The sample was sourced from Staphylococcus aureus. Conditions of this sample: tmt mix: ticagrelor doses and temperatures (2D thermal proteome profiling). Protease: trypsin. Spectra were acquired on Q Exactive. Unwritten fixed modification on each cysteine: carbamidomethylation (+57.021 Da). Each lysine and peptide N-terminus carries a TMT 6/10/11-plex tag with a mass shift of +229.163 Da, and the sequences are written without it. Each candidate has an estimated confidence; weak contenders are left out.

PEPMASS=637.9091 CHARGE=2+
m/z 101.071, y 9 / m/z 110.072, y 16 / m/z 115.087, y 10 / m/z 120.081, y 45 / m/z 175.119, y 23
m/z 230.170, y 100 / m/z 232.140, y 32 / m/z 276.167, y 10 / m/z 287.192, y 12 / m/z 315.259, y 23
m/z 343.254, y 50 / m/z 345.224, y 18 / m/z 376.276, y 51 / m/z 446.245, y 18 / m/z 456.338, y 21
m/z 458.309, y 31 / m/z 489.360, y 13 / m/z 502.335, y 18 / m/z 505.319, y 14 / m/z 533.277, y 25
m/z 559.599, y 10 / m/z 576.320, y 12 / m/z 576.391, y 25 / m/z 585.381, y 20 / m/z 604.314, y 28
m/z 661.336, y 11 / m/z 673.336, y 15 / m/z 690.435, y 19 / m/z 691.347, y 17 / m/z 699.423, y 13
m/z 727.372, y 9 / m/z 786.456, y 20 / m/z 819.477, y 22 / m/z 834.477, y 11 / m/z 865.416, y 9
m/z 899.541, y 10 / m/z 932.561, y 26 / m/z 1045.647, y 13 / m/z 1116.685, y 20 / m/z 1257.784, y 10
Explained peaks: intact tag = 230.170, a1 = 315.259, b1 = 343.254, y1 = 376.276, b2 = 456.338, y2 = 489.360, y3 = 576.391, b3 = 585.381, y4 = 690.435, b4 = 699.423, b5 = 786.456, y5 = 819.477, b6 = 899.541, y6 = 932.561
Possible peptides:
#1 LIENSIK: secure, 99%
Formula: C52[13C]8H105N11[15N]2O16
Theoretical neutral mass: 1273.8011 Da
Precursor error: +2.0 ppm
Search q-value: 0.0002
Protein: Large ribosomal subunit protein uL13 (rplM, Q99S51)
Residues: 101-107
Organism: Staphylococcus aureus
Measured neutral mass: 1273.804 Da
Order not shown by the fragments: none